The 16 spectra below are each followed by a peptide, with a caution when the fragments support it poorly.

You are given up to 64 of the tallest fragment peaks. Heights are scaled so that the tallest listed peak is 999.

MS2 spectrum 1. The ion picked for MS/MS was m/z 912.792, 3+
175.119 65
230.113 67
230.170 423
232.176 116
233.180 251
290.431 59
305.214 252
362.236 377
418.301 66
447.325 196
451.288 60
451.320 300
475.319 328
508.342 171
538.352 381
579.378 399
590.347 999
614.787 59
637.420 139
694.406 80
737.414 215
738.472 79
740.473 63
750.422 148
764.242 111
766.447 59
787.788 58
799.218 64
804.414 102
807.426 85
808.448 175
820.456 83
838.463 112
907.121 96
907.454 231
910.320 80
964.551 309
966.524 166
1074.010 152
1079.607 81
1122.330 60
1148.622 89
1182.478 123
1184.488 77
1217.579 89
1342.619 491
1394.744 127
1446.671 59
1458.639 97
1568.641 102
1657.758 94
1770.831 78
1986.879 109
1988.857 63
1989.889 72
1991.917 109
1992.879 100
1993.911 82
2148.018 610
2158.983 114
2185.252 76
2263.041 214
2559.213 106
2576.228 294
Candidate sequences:
1. [+304.2071]-GIN[+0.9840]FTQLSIDNC[+45.9877]DRNDAGK[+304.2071] (confidence 90%)
Annotated peaks: 451.320: y1, 508.342: y2, 579.378: y3, 694.406: y4, 808.448: y5, 964.551: y6, 614.787: y8++, 1342.619: y9, 1770.831: y13, 1074.010: y16++, 362.236: b1, 475.319: b2, 590.347: b3, 737.414: b4, 838.463: b5, 966.524: b6, 1079.607: b7, 1394.744: b10, 820.456: b5-H2O, 1148.622: b8-H2O, 447.325: a2, 907.121: parent-NH3+++, 230.113: internal-TQ, 305.214: cleaved tag, 907.454: parent-NH3+++ 13C

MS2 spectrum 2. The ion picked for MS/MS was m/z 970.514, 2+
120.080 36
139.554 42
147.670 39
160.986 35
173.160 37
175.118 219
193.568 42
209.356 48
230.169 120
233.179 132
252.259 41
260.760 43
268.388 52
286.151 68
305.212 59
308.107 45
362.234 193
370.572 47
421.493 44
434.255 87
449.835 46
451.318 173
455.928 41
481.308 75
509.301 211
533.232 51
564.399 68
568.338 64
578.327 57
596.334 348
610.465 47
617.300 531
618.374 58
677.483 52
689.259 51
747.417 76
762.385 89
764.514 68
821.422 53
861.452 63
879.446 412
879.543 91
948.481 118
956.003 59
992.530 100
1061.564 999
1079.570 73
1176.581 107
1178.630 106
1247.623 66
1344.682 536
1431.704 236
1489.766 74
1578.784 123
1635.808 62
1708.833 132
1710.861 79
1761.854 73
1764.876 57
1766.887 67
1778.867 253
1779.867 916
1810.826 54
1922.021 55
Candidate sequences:
1. (+304.21)-GFSPADISVQW(+31.99)LQR (confidence 85%)
Molecular formula: C81[13C]7H135N21[15N]2O26
Monoisotopic mass: 1939.0124 Da
Bonds covered: 10 of 13
Annotated peaks: 175.118: y1, 762.385: y5, 861.452: y6, 948.481: y7, 1061.564: y8, 1176.581: y9, 1247.623: y10, 1344.682: y11, 1431.704: y12, 1578.784: y13, 362.234: b1, 509.301: b2, 596.334: b3, 879.446: b6, 992.530: b7, 1079.570: b8, 1178.630: b9, 286.151: y2-NH3, 617.300: y4-NH3, 578.327: b3-H2O, 481.308: a2, 568.338: a3, 533.232: internal-SVQW(+31.99), 120.080: immonium F, 305.212: cleaved tag

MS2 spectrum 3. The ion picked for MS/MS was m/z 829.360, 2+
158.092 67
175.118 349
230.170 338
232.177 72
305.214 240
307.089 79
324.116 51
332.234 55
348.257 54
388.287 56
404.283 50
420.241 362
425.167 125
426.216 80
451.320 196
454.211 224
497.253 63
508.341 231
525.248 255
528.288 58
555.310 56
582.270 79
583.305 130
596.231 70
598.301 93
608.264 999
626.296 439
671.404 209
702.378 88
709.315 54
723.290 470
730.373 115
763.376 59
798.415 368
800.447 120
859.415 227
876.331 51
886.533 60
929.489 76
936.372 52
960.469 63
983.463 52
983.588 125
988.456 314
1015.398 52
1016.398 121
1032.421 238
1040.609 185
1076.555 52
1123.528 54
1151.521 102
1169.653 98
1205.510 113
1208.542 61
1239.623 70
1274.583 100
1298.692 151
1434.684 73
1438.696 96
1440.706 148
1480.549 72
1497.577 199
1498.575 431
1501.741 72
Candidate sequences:
1. [+304.2071]-C[+45.9877]ATPPDDGNLC[+45.9877]R (confidence 90%)
Annotated peaks: 175.118: y1, 324.116: y2, 608.264: y5, 723.290: y6, 1032.421: y9, 454.211: b1, 525.248: b2, 626.296: b3, 158.092: y1-NH3, 307.089: y2-NH3, 1015.398: y9-NH3, 426.216: a1, 497.253: a2, 598.301: a3, 425.167: internal-PPDD, 596.231: internal-PPDDGN, 305.214: cleaved tag

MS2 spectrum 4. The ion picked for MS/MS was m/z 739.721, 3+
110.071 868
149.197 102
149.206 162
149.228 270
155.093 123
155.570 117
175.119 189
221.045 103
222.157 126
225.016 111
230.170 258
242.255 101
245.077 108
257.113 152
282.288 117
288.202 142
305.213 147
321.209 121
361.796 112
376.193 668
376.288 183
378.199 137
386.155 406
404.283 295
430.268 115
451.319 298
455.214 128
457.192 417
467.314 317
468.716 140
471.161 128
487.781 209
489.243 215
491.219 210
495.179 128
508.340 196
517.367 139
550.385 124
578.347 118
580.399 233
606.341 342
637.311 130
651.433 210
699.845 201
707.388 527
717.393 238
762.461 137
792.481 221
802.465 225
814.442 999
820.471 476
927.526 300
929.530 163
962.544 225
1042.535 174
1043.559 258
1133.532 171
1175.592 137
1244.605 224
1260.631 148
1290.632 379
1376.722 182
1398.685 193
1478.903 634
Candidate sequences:
1. (+304.21)-DSVTLHW(+31.99)DLPLIDGGSR (confidence 90%)
Molecular formula: C91[13C]7H154N24[15N]2O32
Monoisotopic mass: 2216.1398 Da
Bonds covered: 11 of 16
Annotated peaks: 175.119: y1, 376.193: y4, 491.219: y5, 717.393: y7, 814.442: y8, 927.526: y9, 1260.631: y11, 606.341: b3, 707.388: b4, 820.471: b5, 1175.592: b7, 1290.632: b8, 802.465: b5-H2O, 578.347: a3, 792.481: a5, 471.161: internal-HW(+31.99)D, 110.071: immonium H, 305.213: cleaved tag

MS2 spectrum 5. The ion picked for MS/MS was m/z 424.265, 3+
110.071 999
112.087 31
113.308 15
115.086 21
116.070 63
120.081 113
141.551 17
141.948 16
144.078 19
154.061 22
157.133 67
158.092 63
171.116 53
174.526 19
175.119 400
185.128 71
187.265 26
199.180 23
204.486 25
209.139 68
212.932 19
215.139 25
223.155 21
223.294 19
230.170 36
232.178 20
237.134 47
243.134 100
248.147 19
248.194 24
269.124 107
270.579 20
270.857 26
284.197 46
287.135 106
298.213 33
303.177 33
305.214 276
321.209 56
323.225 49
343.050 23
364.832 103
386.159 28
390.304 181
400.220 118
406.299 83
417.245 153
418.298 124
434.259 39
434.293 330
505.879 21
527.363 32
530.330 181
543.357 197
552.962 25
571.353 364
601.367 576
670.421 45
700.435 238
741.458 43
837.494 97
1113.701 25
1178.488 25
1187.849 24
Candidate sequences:
1. (+304.21)-LH(+15.99)VAILER (confidence 50%)
Annotated peaks: 175.119: y1, 417.245: y3, 530.330: y4, 601.367: y5, 700.435: y6, 418.298: b1, 571.353: b2, 670.421: b3, 741.458: b4, 158.092: y1-NH3, 287.135: y2-NH3, 400.220: y3-NH3, 390.304: a1, 543.357: a2, 157.133: internal-AI-CO, 185.128: internal-AI, 215.139: internal-LE-CO, 243.134: internal-LE, 284.197: internal-VAI, 298.213: internal-AIL, 110.071: immonium H, 112.087: immonium R-NH3, 305.214: cleaved tag

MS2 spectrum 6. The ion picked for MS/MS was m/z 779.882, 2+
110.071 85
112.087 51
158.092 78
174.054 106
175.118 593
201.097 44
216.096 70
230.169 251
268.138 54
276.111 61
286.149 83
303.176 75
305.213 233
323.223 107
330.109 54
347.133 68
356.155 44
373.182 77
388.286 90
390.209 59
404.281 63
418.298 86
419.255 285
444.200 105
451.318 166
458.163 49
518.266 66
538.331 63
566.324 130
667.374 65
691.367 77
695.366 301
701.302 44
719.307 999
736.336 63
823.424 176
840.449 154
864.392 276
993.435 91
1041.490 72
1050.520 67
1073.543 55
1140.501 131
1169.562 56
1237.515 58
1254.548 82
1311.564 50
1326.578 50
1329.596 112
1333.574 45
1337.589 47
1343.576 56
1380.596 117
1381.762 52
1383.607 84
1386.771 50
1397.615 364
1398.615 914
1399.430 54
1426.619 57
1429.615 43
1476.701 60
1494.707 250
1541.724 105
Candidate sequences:
1. (+304.21)-NFEQW(+31.99)QSQR (confidence 90%)
Molecular formula: C61[13C]7H100N18[15N]2O22
Monoisotopic mass: 1557.7497 Da
Bonds covered: 8 of 8
Annotated peaks: 175.118: y1, 303.176: y2, 390.209: y3, 518.266: y4, 736.336: y5, 864.392: y6, 993.435: y7, 1140.501: y8, 419.255: b1, 566.324: b2, 695.366: b3, 823.424: b4, 1041.490: b5, 158.092: y1-NH3, 286.149: y2-NH3, 373.182: y3-NH3, 719.307: y5-NH3, 538.331: a2, 667.374: a3, 216.096: internal-QS, 347.133: internal-QW(+31.99), 112.087: immonium R-NH3, 305.213: cleaved tag

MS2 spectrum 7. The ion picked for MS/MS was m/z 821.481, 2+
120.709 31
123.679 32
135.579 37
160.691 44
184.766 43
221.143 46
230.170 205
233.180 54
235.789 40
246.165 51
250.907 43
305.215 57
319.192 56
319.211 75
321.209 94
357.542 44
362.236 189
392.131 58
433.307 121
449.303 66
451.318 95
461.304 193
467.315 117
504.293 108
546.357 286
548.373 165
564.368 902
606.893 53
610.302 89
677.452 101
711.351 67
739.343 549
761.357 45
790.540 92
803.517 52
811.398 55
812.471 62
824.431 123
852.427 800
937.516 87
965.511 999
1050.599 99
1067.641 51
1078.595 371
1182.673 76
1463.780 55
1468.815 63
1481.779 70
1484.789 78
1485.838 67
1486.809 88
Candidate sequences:
1. [+304.2071]-GVC[+45.9877]ELLIP[+15.9949]K[+304.2071] (confidence 40%)
Annotated peaks: 451.318: y1, 564.368: y2, 677.452: y3, 790.540: y4, 362.236: b1, 461.304: b2, 610.302: b3, 739.343: b4, 852.427: b5, 965.511: b6, 1078.595: b7, 546.357: y2-H2O, 433.307: a2, 711.351: a4, 824.431: a5, 937.516: a6, 1050.599: a7, 812.471: parent-H2O++, 392.131: internal-C[+45.9877]EL, 305.215: cleaved tag

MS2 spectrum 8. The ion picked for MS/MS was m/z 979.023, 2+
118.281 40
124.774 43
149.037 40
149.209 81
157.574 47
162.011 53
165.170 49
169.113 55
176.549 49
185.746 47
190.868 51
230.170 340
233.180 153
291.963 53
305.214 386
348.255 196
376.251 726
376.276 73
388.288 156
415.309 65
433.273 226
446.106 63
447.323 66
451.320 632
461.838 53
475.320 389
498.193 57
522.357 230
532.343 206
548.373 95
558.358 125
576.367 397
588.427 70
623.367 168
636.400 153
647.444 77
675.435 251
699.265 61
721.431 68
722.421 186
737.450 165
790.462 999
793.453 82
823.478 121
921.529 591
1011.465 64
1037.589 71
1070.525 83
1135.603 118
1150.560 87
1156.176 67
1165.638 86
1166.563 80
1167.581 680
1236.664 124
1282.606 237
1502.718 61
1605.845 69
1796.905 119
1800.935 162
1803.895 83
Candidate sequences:
1. [+304.2071]-AVTVDPC[+45.9877]PSTNAK[+304.2071] (confidence 90%)
Annotated peaks: 451.320: y1, 522.357: y2, 636.400: y3, 737.450: y4, 921.529: y6, 1070.525: y7, 1167.581: y8, 1282.606: y9, 376.251: b1, 475.320: b2, 576.367: b3, 675.435: b4, 790.462: b5, 1150.560: y8-NH3, 558.358: b3-H2O, 348.255: a1, 447.323: a2, 548.373: a3, 647.444: a4, 305.214: cleaved tag

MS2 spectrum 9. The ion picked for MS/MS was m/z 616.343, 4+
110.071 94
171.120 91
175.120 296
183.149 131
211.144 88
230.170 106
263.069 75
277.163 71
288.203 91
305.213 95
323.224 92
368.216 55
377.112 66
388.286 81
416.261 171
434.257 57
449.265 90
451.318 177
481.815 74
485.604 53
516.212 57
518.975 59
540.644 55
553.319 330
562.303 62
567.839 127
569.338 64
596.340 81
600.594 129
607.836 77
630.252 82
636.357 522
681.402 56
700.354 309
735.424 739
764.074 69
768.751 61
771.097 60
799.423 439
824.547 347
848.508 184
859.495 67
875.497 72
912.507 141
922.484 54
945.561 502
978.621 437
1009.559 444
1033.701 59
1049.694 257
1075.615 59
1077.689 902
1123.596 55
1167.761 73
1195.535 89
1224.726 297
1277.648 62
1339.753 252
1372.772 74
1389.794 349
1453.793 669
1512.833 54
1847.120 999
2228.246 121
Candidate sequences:
1. (+304.21)-K(+304.21)APGVM(+31.99)DNPLVM(+15.99)HQLR (confidence 85%)
Molecular formula: C94[13C]14H182N26[15N]4O30S2
Monoisotopic mass: 2461.3431 Da
Bonds covered: 11 of 15
Annotated peaks: 175.120: y1, 288.203: y2, 416.261: y3, 553.319: y4, 277.163: y4++, 700.354: y5, 799.423: y6, 912.507: y7, 1009.559: y8, 1123.596: y9, 562.303: y9++, 481.815: b4++, 1224.726: b6, 1339.753: b7, 1453.793: b8, 636.357: y5-CH4SO, 735.424: y6-CH4SO, 848.508: y7-CH4SO, 945.561: y8-CH4SO, 110.071: immonium H, 305.213: cleaved tag

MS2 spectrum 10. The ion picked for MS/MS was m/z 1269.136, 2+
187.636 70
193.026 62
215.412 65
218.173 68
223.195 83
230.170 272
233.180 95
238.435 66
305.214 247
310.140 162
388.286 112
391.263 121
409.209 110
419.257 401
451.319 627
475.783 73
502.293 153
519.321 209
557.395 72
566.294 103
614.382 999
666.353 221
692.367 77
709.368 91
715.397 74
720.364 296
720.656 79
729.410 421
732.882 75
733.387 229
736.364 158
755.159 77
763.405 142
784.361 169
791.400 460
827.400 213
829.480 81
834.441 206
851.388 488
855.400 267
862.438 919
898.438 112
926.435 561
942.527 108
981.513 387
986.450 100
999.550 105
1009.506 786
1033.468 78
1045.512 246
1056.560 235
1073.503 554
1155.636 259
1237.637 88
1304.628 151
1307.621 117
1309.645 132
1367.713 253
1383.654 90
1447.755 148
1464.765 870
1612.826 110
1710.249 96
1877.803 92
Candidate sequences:
1. (+304.21)-NM(+15.99)W(+31.99)AAFPPDVGGNVDYK(+304.21) (confidence 90%)
Molecular formula: C102[13C]14H171N23[15N]4O34S
Monoisotopic mass: 2536.2554 Da
Bonds covered: 14 of 16
Annotated peaks: 451.319: y1, 614.382: y2, 729.410: y3, 942.527: y5, 999.550: y6, 1056.560: y7, 1155.636: y8, 1367.713: y10, 1464.765: y11, 732.882: y11++, 419.257: b1, 566.294: b2, 784.361: b3, 855.400: b4, 926.435: b5, 1073.503: b6, 502.293: b2-CH4SO, 720.364: b3-CH4SO, 791.400: b4-CH4SO, 862.438: b5-CH4SO, 1009.506: b6-CH4SO, 391.263: a1, 827.400: a4, 898.438: a5, 1045.512: a6, 310.140: internal-PPD, 409.209: internal-PPDV, 305.214: cleaved tag

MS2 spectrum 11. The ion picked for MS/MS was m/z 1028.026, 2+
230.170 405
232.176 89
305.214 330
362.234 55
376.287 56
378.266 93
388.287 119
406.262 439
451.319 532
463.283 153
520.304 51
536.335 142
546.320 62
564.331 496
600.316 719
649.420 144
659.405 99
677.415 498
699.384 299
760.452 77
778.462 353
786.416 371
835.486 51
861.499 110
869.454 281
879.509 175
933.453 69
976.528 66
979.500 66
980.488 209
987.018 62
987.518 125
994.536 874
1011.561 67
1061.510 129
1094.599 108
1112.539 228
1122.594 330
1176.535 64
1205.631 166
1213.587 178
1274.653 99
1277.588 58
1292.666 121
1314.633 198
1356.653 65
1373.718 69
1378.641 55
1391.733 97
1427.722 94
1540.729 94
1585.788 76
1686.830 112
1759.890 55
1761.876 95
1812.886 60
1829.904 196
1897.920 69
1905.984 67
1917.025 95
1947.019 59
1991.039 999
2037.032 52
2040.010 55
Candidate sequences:
1. [+304.2071]-TGTLTTN[+0.9840]QM[+15.9949]SVC[+45.9877]K[+304.2071] (confidence 90%)
Annotated peaks: 451.319: y1, 600.316: y2, 699.384: y3, 786.416: y4, 933.453: y5, 1061.510: y6, 1176.535: y7, 1277.588: y8, 1378.641: y9, 406.262: b1, 463.283: b2, 564.331: b3, 677.415: b4, 778.462: b5, 879.509: b6, 994.536: b7, 1122.594: b8, 1356.653: b10, 869.454: y5-CH4SO, 1112.539: y7-CH4SO, 1213.587: y8-CH4SO, 1314.633: y9-CH4SO, 1427.722: y10-CH4SO, 1585.788: y12-CH4SO, 546.320: b3-H2O, 659.405: b4-H2O, 760.452: b5-H2O, 861.499: b6-H2O, 976.528: b7-H2O, 1205.631: b9-CH4SO, 1292.666: b10-CH4SO, 1391.733: b11-CH4SO, 1540.729: b12-CH4SO, 378.266: a1, 536.335: a3, 649.420: a4, 1094.599: a8, 305.214: cleaved tag

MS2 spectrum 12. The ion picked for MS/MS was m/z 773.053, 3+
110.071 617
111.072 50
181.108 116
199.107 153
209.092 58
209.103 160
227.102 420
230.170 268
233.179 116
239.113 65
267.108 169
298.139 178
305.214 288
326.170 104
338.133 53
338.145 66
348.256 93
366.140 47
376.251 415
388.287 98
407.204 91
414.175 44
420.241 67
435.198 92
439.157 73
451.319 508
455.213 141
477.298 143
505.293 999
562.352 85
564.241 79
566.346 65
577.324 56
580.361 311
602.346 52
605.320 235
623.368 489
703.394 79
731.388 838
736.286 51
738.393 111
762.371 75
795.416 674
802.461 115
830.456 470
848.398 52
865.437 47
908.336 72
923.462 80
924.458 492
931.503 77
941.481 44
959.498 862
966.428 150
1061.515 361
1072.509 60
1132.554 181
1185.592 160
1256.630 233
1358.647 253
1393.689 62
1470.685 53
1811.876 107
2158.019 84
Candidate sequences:
1. (+304.21)-AEPEVEPEAHEGDGDK(+304.21) (confidence 99%)
Molecular formula: C86[13C]14H155N21[15N]4O37
Monoisotopic mass: 2316.1367 Da
Bonds covered: 14 of 15
Annotated peaks: 451.319: y1, 566.346: y2, 623.368: y3, 738.393: y4, 795.416: y5, 924.458: y6, 1061.515: y7, 1132.554: y8, 1358.647: y10, 376.251: b1, 505.293: b2, 602.346: b3, 731.388: b4, 830.456: b5, 959.498: b6, 1185.592: b8, 1256.630: b9, 1393.689: b10, 941.481: b6-H2O, 348.256: a1, 477.298: a2, 703.394: a4, 802.461: a5, 931.503: a6, 181.108: internal-AH-CO, 199.107: internal-EP-CO, 209.092: internal-EP-H2O, 209.103: internal-AH, 227.102: internal-EP, 239.113: internal-HE-CO, 267.108: internal-HE, 298.139: internal-PEA, 326.170: internal-PEV, 338.145: internal-EAH, 435.198: internal-PEAH, 439.157: internal-HEGD, 455.213: internal-EPEV, 564.241: internal-PEAHE, 110.071: immonium H, 305.214: cleaved tag, 111.072: immonium H 13C

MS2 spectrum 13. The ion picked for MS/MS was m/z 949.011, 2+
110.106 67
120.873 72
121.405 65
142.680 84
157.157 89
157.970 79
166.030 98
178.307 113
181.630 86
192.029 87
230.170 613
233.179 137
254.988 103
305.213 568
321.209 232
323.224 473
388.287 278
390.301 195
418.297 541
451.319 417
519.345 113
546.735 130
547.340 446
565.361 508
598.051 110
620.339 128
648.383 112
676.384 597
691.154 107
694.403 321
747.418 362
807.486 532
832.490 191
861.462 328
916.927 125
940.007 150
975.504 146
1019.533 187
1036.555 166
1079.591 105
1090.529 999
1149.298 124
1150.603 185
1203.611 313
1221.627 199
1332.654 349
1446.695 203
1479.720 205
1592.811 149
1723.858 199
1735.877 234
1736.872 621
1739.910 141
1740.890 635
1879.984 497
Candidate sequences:
1. (+304.21)-LEEANNDLENK(+304.21) (confidence 99%)
Molecular formula: C68[13C]14H135N17[15N]4O29
Monoisotopic mass: 1896.0086 Da
Bonds covered: 10 of 10
Annotated peaks: 451.319: y1, 565.361: y2, 694.403: y3, 807.486: y4, 1036.555: y6, 1150.603: y7, 1221.627: y8, 1479.720: y10, 418.297: b1, 547.340: b2, 676.384: b3, 747.418: b4, 861.462: b5, 975.504: b6, 1090.529: b7, 1203.611: b8, 1332.654: b9, 1446.695: b10, 1019.533: y6-NH3, 390.301: a1, 519.345: a2, 648.383: a3, 940.007: parent-H2O++, 305.213: cleaved tag

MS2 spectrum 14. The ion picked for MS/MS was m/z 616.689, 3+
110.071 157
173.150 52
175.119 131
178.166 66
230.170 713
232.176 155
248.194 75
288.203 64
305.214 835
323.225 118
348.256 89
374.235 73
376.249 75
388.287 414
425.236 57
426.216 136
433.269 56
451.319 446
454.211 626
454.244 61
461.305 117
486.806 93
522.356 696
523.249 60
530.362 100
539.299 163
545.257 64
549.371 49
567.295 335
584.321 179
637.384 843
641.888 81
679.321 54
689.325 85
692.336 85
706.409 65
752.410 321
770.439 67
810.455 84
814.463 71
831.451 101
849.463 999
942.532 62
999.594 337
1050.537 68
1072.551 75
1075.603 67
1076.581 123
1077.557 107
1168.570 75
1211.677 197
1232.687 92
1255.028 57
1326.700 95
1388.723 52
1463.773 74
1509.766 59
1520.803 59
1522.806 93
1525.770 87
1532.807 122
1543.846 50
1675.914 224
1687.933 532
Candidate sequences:
1. [+304.2071]-C[+45.9877]IK[+304.2071]PN[+0.9840]DAK[+304.2071] (confidence 90%)
Annotated peaks: 451.319: y1, 522.356: y2, 637.384: y3, 752.410: y4, 849.463: y5, 425.236: y5++, 454.211: b1, 567.295: b2, 999.594: b3, 1211.677: b5, 1326.700: b6, 831.451: y5-H2O, 426.216: a1, 539.299: a2, 530.362: internal-K[+304.2071]P, 305.214: cleaved tag

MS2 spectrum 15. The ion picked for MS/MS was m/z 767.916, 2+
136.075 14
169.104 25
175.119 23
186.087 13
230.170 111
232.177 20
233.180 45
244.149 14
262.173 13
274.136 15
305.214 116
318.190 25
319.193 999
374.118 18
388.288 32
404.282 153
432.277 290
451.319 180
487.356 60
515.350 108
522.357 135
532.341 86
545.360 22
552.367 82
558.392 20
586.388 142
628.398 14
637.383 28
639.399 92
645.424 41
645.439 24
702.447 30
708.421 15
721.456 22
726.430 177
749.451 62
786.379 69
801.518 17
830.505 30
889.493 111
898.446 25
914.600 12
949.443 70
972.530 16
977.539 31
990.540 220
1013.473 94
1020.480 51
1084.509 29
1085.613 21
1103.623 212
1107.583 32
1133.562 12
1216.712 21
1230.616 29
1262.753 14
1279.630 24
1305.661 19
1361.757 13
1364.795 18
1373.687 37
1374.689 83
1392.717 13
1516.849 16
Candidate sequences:
1. [+304.2071]-PLAYC[+45.9877]DAK[+304.2071] (confidence 90%)
Annotated peaks: 451.319: y1, 522.357: y2, 637.383: y3, 786.379: y4, 949.443: y5, 1020.480: y6, 1133.562: y7, 515.350: b2, 586.388: b3, 749.451: b4, 898.446: b5, 1013.473: b6, 1084.509: b7, 487.356: a2, 558.392: a3, 721.456: a4, 136.075: immonium Y, 305.214: cleaved tag

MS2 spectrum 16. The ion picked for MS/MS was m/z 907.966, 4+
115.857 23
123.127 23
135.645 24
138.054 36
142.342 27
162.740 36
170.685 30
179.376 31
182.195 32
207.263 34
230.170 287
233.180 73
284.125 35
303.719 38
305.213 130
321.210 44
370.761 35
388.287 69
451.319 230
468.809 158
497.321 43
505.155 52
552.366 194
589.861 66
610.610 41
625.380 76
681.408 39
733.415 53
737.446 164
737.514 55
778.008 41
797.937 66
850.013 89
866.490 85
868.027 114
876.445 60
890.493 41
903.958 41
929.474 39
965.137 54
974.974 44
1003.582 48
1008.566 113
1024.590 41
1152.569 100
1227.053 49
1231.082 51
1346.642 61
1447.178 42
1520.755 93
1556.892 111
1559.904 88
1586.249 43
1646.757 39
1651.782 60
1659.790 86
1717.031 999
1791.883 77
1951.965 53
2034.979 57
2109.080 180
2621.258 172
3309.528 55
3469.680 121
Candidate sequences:
1. (+304.21)-K(+304.21)AQGGQASEEGADRN(+0.98)GGPGEDAAEGQTK(+304.21) (confidence 55%)
2. (+304.21)-K(+304.21)AQGGQASEEGADRNGGPGEDAAEGQTK(+304.21) at M+1 (confidence 35%)
The 1 Da shift has two readings: isotope or deamidation.
Annotated peaks (first sequence): 451.319: y1, 552.366: y2, 737.446: y4, 866.490: y5, 1008.566: y7, 1520.755: y13, 1791.883: y15, 2034.979: y18, 737.514: b1, 468.809: b3++, 497.321: b4++, 589.861: b6++, 625.380: b7++, 733.415: b9++, 797.937: b10++, 2109.080: b15, 2621.258: b21, 1346.642: b22++, 284.125: internal-PGE, 305.213: cleaved tag

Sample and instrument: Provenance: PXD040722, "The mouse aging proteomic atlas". The sample was taken from Mus musculus. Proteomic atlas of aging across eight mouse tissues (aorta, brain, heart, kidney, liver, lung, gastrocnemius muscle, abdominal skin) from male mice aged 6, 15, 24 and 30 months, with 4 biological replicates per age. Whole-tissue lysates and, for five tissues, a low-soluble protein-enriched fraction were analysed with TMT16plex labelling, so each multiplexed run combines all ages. The proteins were cleaved with trypsin. The mass spectrometer was Orbitrap Fusion Lumos.